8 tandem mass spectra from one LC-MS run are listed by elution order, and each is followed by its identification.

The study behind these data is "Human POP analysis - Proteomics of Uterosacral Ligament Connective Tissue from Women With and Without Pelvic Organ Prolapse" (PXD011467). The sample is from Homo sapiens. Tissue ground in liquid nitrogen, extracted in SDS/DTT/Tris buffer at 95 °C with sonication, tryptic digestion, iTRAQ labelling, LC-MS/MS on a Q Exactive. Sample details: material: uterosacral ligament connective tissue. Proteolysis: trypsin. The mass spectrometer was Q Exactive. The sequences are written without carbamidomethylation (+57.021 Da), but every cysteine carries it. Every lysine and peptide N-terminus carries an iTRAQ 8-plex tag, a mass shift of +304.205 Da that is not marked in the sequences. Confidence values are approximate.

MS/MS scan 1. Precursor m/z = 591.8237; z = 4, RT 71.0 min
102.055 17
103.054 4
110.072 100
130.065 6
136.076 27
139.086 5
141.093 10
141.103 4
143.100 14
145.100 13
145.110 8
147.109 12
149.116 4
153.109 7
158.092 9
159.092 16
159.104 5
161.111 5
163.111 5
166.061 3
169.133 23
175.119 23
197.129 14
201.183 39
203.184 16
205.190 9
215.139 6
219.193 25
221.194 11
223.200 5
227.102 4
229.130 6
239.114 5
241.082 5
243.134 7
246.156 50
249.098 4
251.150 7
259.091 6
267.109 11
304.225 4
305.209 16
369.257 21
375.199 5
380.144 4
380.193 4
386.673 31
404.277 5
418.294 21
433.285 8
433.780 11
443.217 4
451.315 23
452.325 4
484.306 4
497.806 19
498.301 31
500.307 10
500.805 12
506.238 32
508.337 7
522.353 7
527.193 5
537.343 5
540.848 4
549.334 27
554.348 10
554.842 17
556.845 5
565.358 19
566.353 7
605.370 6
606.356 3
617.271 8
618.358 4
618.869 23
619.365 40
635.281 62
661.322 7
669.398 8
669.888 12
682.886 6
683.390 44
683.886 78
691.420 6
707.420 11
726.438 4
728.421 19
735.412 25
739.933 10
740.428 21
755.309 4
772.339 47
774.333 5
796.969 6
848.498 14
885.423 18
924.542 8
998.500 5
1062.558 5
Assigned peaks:
* 110.072 = H immonium
* 683.886 = b6^2
* 635.281 = y5
* 246.156 = y2
* 772.339 = y6
* 619.365 = b5^2
* 506.238 = y4
* 498.301 = b3^2
* 386.673 = y6^2
* 175.119 = y1
* 369.257 = b1^2
* 740.428 = b7^2
* 885.423 = y7
* 102.055 = E immonium
* 554.842 = b4^2
* 267.109 = internal-HE
* 433.780 = b2^2
* 158.092 = y1-NH3
* 617.271 = y5-H2O
* 243.134 = internal-EL
* 251.150 = internal-LH
* 229.130 = y2-NH3
* 796.969 = b8^2
* 215.139 = internal-EL-CO
* 259.091 = internal-Q(deam)E
* 239.114 = internal-HE-CO
* 375.199 = y3
* 241.082 = internal-Q(deam)E-H2O
* 527.193 = internal-HEME
* 998.500 = y8
* 443.217 = y7^2
* 249.098 = internal-HE-H2O
* 380.193 = internal-LHE
* 755.309 = y6-NH3
Suggested sequence: KQ(deam)ELEEILHEMEAR [probable]

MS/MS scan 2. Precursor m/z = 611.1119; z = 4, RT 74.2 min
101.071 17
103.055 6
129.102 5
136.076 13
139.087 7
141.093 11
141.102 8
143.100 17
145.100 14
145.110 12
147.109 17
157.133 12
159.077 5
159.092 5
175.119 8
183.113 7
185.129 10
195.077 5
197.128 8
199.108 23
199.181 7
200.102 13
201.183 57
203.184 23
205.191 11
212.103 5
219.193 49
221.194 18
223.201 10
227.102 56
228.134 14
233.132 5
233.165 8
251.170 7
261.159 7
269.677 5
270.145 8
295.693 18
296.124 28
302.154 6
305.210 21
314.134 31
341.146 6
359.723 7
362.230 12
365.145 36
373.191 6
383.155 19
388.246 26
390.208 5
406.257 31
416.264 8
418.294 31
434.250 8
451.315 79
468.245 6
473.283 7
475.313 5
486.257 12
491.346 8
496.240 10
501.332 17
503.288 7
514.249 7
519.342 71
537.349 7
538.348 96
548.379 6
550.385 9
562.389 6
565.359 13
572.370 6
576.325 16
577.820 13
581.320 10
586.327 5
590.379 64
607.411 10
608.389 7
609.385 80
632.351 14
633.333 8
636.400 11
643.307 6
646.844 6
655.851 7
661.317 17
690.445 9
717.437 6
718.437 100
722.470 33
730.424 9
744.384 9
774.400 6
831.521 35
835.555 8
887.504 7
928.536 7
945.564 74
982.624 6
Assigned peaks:
* 718.437 = b4
* 538.348 = y2
* 609.385 = y3
* 451.315 = y1
* 945.564 = b6
* 519.342 = b2
* 590.379 = b3
* 227.102 = internal-PE
* 831.521 = b5
* 722.470 = y4
* 406.257 = b1
* 314.134 = internal-PES
* 296.124 = internal-PES-H2O
* 199.108 = internal-PE-CO
* 305.210 = tag ion
* 101.071 = Q immonium
* 501.332 = b2-H2O
* 661.317 = internal-PESSLF
* 228.134 = internal-LN
* 200.102 = internal-AQ
* 157.133 = internal-LA-CO
* 185.129 = internal-LA
* 690.445 = a4
* 491.346 = a2
* 835.555 = y5
* 233.165 = internal-LF-CO
* 514.249 = internal-PESSL
* 261.159 = internal-LF
* 928.536 = b6-NH3
* 572.370 = b3-H2O
* 982.624 = y6
* 341.146 = internal-NPE
* 562.389 = a3
* 212.103 = internal-NP
* 269.677 = y2^2
* 159.077 = internal-AS
Suggested sequence: TLAQLNPESSLFIIASK with an M+1 precursor [secure]

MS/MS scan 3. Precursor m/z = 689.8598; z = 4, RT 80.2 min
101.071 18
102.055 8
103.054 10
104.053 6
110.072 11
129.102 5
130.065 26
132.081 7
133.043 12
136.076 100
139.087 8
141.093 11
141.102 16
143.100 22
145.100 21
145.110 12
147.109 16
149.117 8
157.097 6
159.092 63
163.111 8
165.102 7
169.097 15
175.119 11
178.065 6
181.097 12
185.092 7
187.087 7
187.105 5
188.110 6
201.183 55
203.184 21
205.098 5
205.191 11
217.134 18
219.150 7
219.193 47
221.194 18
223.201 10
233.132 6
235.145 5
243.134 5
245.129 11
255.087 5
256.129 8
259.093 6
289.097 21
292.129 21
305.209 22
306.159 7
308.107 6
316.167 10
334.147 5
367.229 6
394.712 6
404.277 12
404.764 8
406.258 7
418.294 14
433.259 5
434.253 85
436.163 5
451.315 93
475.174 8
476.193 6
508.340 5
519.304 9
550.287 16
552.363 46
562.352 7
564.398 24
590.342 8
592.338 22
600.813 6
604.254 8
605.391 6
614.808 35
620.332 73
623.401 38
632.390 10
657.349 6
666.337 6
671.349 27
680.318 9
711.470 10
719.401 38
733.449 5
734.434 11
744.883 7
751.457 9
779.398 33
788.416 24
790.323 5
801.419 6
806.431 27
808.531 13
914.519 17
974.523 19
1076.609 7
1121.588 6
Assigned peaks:
* 136.076 = Y immonium
* 451.315 = y1
* 434.253 = b1
* 620.332 = b2
* 159.092 = W immonium
* 552.363 = y2
* 719.401 = b3
* 623.401 = y3
* 806.431 = b4
* 788.416 = b4-H2O
* 305.209 = tag ion
* 592.338 = a2
* 292.129 = internal-YQ
* 289.097 = internal-CQ
* 974.523 = b6
* 101.071 = Q immonium
* 914.519 = y5
* 141.102 = internal-PA-CO
* 169.097 = internal-PA
* 133.043 = C(cam) immonium
* 734.434 = y4-NH3
* 751.457 = y4
* 604.254 = internal-PAFCQ
* 475.174 = internal-CQW
* 102.055 = E immonium
* 256.129 = internal-SPA
* 406.258 = a1
* 185.092 = internal-SP
* 308.107 = internal-FC
* 1121.588 = b7
* 367.229 = y4-H2O^2
* 157.097 = internal-SP-CO
* 605.391 = y3-H2O
* 476.193 = internal-PAFC
* 733.449 = y4-H2O
* 436.163 = internal-FCQ
* 187.105 = internal-VS
Suggested sequence: EWVSPAFCQWFVYQATK with an M+1 precursor [secure]

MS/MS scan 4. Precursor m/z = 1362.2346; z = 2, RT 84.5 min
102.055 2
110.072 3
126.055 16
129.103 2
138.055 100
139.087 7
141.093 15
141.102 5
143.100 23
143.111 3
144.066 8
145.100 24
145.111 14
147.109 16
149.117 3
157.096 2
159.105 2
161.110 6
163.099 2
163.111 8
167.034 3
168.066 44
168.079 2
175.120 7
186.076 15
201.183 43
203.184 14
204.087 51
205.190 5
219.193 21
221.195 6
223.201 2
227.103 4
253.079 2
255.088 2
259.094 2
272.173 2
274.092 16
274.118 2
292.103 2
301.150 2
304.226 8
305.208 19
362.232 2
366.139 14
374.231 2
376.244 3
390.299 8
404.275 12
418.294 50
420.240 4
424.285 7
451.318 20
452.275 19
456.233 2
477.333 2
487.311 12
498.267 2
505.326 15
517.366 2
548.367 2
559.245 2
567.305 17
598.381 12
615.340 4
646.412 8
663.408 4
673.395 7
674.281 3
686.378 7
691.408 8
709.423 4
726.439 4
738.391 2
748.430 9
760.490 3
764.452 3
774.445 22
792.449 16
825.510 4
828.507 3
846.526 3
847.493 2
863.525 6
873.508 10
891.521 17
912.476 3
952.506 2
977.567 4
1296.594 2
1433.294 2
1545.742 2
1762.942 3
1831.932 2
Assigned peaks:
* 418.294 = b1
* 774.445 = b4-H2O
* 451.318 = y1
* 305.208 = tag ion
* 891.521 = b5
* 792.449 = b4
* 505.326 = b2
* 487.311 = b2-H2O
* 598.381 = y2
* 873.508 = b5-H2O
* 390.299 = a1
* 691.408 = b3
* 673.395 = b3-H2O
* 863.525 = a5
* 663.408 = a3
* 726.439 = y3
* 709.423 = y3-NH3
* 825.510 = y4
* 764.452 = a4
* 559.245 = internal-PEGQF
* 1831.932 = y13
* 477.333 = a2
* 102.055 = E immonium
Suggested sequence: LSWTVPEGQFDSFVVQFK with an M+1 precursor [secure]

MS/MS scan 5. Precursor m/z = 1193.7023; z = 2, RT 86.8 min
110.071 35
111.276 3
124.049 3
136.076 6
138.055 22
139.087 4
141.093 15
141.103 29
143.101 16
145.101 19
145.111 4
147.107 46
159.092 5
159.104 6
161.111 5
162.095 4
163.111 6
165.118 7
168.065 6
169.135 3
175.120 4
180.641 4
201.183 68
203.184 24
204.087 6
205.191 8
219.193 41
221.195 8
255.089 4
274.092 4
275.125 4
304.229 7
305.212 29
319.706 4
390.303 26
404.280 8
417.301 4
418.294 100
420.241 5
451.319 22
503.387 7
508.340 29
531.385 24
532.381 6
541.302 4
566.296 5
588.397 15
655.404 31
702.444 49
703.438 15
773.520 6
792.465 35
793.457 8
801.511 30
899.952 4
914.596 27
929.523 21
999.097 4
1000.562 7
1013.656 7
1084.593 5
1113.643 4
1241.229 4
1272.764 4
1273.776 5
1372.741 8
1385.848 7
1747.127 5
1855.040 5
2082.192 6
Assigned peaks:
* 418.294 = b1
* 702.444 = b4
* 110.071 = H immonium
* 792.465 = y4
* 655.404 = y3
* 801.511 = b5
* 508.340 = y2
* 305.212 = tag ion
* 914.596 = b6
* 390.303 = a1
* 531.385 = b2
* 451.319 = y1
* 929.523 = y5
* 588.397 = b3
* 1372.741 = y9
* 1013.656 = b7
* 1000.562 = y6
* 1385.848 = b10
* 503.387 = a2
* 773.520 = a5
* 1273.776 = b9 13C
* 1855.040 = y14
* 1272.764 = b9
* 1113.643 = y7
* 275.125 = internal-HH
Suggested sequence: LLGNVLVCVLAHHFGK with an M+1 precursor [secure]

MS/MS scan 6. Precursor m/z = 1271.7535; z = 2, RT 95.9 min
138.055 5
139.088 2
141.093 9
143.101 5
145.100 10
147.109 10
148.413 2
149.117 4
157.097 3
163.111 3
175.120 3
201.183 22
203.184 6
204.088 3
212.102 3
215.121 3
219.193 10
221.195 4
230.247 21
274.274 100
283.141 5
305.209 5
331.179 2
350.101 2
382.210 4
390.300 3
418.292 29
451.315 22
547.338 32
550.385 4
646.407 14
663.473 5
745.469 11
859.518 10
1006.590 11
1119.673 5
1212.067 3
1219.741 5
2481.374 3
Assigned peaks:
* 547.338 = b2
* 418.292 = b1
* 451.315 = y1
* 646.407 = b3
* 1006.590 = b6
* 745.469 = b4
* 859.518 = b5
* 663.473 = y3
* 283.141 = internal-PNA
* 1119.673 = b7
* 382.210 = internal-VPNA
* 550.385 = y2
* 390.300 = a1
Suggested sequence: IEVVNFLVPNAVYDIVK with an M+2 precursor [secure]

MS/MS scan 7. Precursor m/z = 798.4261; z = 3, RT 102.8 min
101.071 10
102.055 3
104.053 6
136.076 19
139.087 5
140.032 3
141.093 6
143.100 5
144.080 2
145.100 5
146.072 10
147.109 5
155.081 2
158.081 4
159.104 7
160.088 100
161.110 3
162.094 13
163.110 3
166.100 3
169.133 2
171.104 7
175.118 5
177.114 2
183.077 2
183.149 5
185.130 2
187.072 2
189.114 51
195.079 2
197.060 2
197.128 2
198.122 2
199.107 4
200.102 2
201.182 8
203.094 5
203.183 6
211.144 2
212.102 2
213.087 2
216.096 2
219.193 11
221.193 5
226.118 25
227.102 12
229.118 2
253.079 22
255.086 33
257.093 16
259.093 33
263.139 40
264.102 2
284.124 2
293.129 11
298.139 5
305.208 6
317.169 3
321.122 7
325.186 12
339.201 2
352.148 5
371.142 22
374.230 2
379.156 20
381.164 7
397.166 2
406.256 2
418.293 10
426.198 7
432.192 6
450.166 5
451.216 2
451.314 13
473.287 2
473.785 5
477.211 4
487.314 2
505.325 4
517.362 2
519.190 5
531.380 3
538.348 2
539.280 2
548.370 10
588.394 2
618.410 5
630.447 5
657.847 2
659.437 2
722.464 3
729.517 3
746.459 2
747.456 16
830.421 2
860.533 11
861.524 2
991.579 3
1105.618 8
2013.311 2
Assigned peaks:
* 263.139 = y2
* 136.076 = Y immonium
* 747.456 = b4
* 860.533 = b5
* 101.071 = Q immonium
* 1105.618 = b7
* 426.198 = y3
* 104.053 = M immonium
* 618.410 = b3
* 505.325 = b2
* 991.579 = b6
* 102.055 = E immonium
* 487.314 = b2-H2O
* 406.256 = b1
Suggested sequence: TVLELMNPEAQLPQVYPF [secure]

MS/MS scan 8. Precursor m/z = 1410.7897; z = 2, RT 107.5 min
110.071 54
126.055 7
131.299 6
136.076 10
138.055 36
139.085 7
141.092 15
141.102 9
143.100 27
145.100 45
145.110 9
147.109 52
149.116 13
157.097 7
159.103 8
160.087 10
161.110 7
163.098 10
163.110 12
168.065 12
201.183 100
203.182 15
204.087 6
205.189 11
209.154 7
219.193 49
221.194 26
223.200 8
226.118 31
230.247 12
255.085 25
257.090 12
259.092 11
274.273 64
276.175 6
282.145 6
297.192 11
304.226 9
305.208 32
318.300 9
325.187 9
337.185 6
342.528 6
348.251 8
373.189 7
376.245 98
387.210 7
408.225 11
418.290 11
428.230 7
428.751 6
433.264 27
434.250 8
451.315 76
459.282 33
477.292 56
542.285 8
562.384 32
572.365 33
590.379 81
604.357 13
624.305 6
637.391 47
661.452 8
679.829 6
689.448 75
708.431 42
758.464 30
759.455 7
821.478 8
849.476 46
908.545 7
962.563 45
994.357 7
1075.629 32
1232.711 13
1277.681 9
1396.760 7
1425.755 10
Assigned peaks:
* 376.245 = b1
* 590.379 = b3
* 451.315 = y1
* 689.448 = b4
* 477.292 = b2
* 637.391 = y2
* 849.476 = b5
* 962.563 = b6
* 708.431 = y3
* 572.365 = b3-H2O
* 459.282 = b2-H2O
* 305.208 = tag ion
* 562.384 = a3
* 1075.629 = b7
* 226.118 = internal-PGA
* 1232.711 = y9
* 136.076 = Y immonium
* 325.187 = internal-PGAV
* 1277.681 = b9
* 348.251 = a1
* 661.452 = a4
* 821.478 = a5
* 908.545 = y5
* 373.189 = internal-LVC
Suggested sequence: ATLVCLISDFYPGAVTVAWK with an M+1 precursor [secure]